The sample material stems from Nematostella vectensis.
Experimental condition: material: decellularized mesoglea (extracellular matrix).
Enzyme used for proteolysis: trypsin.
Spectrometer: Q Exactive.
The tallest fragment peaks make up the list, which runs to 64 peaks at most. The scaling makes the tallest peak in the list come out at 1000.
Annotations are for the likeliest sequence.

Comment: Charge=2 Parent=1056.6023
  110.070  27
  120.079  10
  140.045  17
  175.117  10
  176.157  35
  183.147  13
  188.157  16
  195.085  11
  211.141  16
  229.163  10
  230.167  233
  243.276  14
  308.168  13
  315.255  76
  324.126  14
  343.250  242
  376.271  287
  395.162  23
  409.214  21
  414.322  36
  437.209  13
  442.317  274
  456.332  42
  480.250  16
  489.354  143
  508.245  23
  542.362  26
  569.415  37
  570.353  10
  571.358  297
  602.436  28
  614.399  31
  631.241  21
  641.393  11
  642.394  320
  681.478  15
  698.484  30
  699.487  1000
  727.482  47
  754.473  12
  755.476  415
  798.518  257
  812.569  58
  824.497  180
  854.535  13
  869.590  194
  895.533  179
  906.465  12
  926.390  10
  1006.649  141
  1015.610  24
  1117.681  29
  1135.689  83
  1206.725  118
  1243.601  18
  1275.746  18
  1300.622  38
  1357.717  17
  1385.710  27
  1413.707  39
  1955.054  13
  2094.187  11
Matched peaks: y_1 = 376.27 | y_2 = 489.35 | y_3 = 602.44 | y_4 = 699.49 | y_5 = 812.57 | y_6 = 869.59 | y_7 = 1006.65 | y_8 = 1135.69 | y_9 = 1206.73 | y_10 = 1357.72 | b_1 = 343.25 | b_2 = 442.32 | b_3 = 571.36 | b_4 = 642.39 | b_5 = 755.48 | b_6 = 906.47 | b_9 = 1243.60 | b_10 = 1300.62 | b_11 = 1413.71 | y_4-H2O = 681.48 | y_8-H2O = 1117.68 | a_1 = 315.26 | a_2 = 414.32 | a_4 = 614.40 | a_5 = 727.48 | a_11 = 1385.71 | int IP-CO = 183.15 | int HG = 195.09 | int IP = 211.14 | int HGI = 308.17 | int EHG = 324.13 | int AEHG = 395.16 | int EHGI = 437.21 | immonium H = 110.07 | intact tag = 230.17
Leading candidate: [TMT6plex]-LVEALC[Trioxidation]AEHGIPLLK[TMT6plex]
Assignment confidence: probable
Close rivals: none
Molecular formula: C89[13C]8H164N20[15N]2O27S
Monoisotopic mass: 2111.2066 Da
Intensity explained: 80%
Backbone bonds with an ion: 14 of 14
Protein match: 40S ribosomal protein S12 (NEMVEDRAFT_v1g171532, A7SK96)
Taxon: Nematostella vectensis
Observed mass: 2111.190 Da
Order not fixed by the main ion series: none